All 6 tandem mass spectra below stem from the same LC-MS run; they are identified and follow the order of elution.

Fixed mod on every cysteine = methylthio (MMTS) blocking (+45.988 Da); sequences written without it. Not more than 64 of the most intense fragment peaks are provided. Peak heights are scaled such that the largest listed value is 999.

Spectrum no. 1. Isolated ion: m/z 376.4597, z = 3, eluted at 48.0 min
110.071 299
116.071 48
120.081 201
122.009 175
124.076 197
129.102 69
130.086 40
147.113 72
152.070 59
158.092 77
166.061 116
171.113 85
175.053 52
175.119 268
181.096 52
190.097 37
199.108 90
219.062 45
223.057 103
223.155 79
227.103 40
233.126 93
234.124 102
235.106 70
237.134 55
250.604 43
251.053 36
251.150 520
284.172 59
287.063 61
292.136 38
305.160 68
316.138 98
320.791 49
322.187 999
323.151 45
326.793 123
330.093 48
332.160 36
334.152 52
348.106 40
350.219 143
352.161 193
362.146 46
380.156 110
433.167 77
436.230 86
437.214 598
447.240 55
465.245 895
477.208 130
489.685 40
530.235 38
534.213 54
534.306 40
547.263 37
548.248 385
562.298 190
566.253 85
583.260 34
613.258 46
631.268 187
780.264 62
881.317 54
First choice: CPTCPTCHK
Confidence: 99%
Order not fixed by the main ion series: none
Annotation:
* 110.071 = H immonium
* 122.009 = a1
* 129.102 = y1-H2O
* 130.086 = y1-NH3
* 147.113 = y1
* 219.062 = a2
* 284.172 = y2
* 316.138 = y5++
* 326.793 = y8+++
* 330.093 = b3-H2O
* 348.106 = b3
* 433.167 = y3
* 489.685 = y8++
* 534.213 = y4
* 613.258 = y5-H2O
* 631.268 = y5
* 780.264 = y6
* 881.317 = y7
Further peaks fit a co-eluting peptide: LHVDPENFR [z=3] - y1 175.119, b2 251.150, y2 322.187, b3 350.219, y3 436.230, b4 465.245, b5 562.298

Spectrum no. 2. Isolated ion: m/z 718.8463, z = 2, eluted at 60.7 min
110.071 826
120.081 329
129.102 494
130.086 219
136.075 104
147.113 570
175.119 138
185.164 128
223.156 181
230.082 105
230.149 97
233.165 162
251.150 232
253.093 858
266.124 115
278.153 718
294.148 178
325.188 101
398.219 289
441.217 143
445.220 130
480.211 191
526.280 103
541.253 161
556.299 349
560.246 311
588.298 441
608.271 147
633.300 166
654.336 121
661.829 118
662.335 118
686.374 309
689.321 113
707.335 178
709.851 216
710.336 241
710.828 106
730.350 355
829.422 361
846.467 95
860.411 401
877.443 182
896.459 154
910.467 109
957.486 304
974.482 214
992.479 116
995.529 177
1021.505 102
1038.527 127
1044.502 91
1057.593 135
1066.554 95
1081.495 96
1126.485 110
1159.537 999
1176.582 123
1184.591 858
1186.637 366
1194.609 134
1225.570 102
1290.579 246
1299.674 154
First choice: HDPLNPLCPGATR
Confidence: 90%
Protein: Galactose-1-phosphate uridylyltransferase (Galt, P43424); Order not fixed by the main ion series: H1-D2, P3-N5, P6-T12
Annotation:
* 110.071 = H immonium
* 175.119 = y1
* 253.093 = b2
* 325.188 = internal PLN
* 445.220 = b4-H2O
* 560.246 = b5-NH3
* 710.336 = p-NH3++
* 860.411 = y8
* 1184.591 = y11
Further peaks fit a co-eluting peptide: IFHQQLEVFM[Oxidation]K [z=2] - y1 147.113, y2 294.148, b3 398.219, y3 441.217, b4 526.280, b5 654.336, b7 896.459, y7 910.467, b8 995.529, y8 1038.527

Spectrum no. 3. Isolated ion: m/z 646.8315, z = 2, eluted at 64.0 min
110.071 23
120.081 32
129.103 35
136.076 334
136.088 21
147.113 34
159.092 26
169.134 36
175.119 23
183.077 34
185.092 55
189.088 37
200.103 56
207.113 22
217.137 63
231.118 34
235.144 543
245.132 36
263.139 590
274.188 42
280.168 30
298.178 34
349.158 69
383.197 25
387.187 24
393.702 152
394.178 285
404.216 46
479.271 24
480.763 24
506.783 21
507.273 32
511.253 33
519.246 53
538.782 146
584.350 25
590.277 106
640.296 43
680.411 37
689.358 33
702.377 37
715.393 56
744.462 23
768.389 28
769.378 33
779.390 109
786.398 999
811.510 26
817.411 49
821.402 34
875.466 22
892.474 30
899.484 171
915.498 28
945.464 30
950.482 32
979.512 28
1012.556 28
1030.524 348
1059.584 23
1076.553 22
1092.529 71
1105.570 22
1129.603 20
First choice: YVMLPVADQEK
Confidence: 99%
Protein: Haptoglobin (Hp, P06866); Order not fixed by the main ion series: Q9-E10
Annotation:
* 129.103 = y1-H2O
* 136.076 = Y immonium
* 147.113 = y1
* 231.118 = internal VM
* 235.144 = a2
* 245.132 = b2-H2O
* 263.139 = b2
* 387.187 = y3-NH3
* 393.702 = y7++
* 394.178 = b3
* 404.216 = y3
* 479.271 = a4
* 507.273 = b4
* 511.253 = internal PVADQ
* 519.246 = y4
* 590.277 = y5
* 640.296 = internal PVADQE
* 689.358 = y6
* 768.389 = y7-H2O
* 769.378 = y7-NH3
* 786.398 = y7
* 899.484 = y8
* 1030.524 = y9
* 1129.603 = y10

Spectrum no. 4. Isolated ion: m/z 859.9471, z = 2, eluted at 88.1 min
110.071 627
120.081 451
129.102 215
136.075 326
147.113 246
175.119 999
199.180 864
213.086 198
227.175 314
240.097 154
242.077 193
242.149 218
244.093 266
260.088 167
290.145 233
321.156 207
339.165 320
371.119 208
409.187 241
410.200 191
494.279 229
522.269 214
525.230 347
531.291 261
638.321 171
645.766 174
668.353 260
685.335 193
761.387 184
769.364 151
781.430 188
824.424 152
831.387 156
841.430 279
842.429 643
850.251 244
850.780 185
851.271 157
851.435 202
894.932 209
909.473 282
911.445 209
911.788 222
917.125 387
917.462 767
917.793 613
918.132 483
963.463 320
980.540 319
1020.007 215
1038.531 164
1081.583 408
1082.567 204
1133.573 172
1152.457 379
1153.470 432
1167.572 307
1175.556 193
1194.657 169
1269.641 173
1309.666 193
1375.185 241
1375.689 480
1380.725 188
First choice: [Gln->pyro-Glu]-QQVADLTAQLHELNR
Confidence: 99%
Protein: Disheveled-associated activator of morphogenesis 1 (Daam1, A0A8I6GM04); Order not fixed by the main ion series: Q1-Q2, E12-N14
Annotation:
* 110.071 = H immonium
* 175.119 = y1
* 240.097 = b2
* 321.156 = b3-H2O
* 339.165 = b3
* 410.200 = b4
* 525.230 = b5
* 531.291 = y4
* 638.321 = b6
* 668.353 = y5
* 781.430 = y6
* 851.435 = p-NH3++
* 909.473 = y7
* 980.540 = y8
* 1081.583 = y9
* 1194.657 = y10
* 1309.666 = y11
* 1380.725 = y12

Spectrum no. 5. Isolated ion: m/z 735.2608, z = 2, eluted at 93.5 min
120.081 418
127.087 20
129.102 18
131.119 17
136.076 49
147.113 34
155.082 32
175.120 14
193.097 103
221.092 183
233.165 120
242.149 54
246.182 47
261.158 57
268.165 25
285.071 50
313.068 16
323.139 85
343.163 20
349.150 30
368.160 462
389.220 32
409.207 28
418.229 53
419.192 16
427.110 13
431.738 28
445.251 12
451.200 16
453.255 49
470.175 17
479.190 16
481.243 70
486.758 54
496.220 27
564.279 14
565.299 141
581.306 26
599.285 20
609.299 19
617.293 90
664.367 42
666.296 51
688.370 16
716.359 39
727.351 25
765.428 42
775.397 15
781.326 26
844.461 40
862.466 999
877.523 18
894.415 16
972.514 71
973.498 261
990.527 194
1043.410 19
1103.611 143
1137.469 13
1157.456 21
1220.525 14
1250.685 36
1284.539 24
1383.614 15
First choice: CYNCLDPVSSCK
Confidence: 90%
Order not fixed by the main ion series: C1-Y2, P7-V8, S9-C11
Annotation:
* 129.102 = y1-H2O
* 136.076 = Y immonium
* 147.113 = y1
* 285.071 = a2
* 313.068 = b2
* 427.110 = b3
* 470.175 = y4
* 666.296 = y6
* 781.326 = y7
* 894.415 = y8
* 1043.410 = y9
* 1157.456 = y10
Further peaks fit a co-eluting peptide: GYFIQPTVFGDVK [z=2] - b2 221.092, y2 246.182, b3 368.160, y4 418.229, b4 481.243, y5 565.299, y6 664.367, y8 862.466, y9 990.527, y10 1103.611, y11 1250.685

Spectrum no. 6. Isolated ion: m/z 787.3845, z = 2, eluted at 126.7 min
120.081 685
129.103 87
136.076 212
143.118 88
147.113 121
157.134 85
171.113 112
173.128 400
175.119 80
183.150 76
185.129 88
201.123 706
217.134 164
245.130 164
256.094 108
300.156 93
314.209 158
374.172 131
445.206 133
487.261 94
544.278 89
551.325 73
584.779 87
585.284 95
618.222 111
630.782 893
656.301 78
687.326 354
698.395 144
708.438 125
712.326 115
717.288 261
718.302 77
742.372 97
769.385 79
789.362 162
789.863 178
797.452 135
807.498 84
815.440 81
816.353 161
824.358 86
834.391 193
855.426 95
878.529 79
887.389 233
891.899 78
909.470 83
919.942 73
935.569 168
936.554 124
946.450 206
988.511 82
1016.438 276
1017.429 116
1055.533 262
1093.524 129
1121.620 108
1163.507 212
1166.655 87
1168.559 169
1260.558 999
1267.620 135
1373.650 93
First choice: SILPFEAVVCMYR
Confidence: 99%
Protein: Retinol dehydrogenase 10 (Rdh10, Q80ZF7); Order not fixed by the main ion series: S1-I2, C10-Y12
Annotation:
* 120.081 = F immonium
* 136.076 = Y immonium
* 143.118 = internal AV-CO
* 171.113 = internal AV
* 173.128 = a2
* 175.119 = y1
* 201.123 = b2
* 217.134 = internal PF-CO
* 245.130 = internal PF
* 300.156 = internal EAV
* 314.209 = b3
* 374.172 = internal PFE
* 445.206 = internal PFEA
* 544.278 = internal PFEAV
* 618.222 = y4
* 630.782 = y10++
* 687.326 = y11++
* 717.288 = y5
* 816.353 = y6
* 887.389 = y7
* 1016.438 = y8
* 1163.507 = y9
* 1260.558 = y10
* 1373.650 = y11

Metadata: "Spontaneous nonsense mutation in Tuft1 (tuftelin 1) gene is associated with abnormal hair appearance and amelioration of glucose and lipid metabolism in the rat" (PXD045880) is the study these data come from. Species of origin: Rattus norvegicus. Liver powder solubilised in 1% SDS, reduced with TCEP, alkylated with MMTS, SP4 cleanup, Lys-C/trypsin digestion, C18 desalting; 50 cm C18 nanoLC, 120 min gradient, Orbitrap Exploris 480 DDA with FAIMS (-40/-60 V). Digested with trypsin. Fragment spectra were generated by HCD and measured on Orbitrap Exploris 480.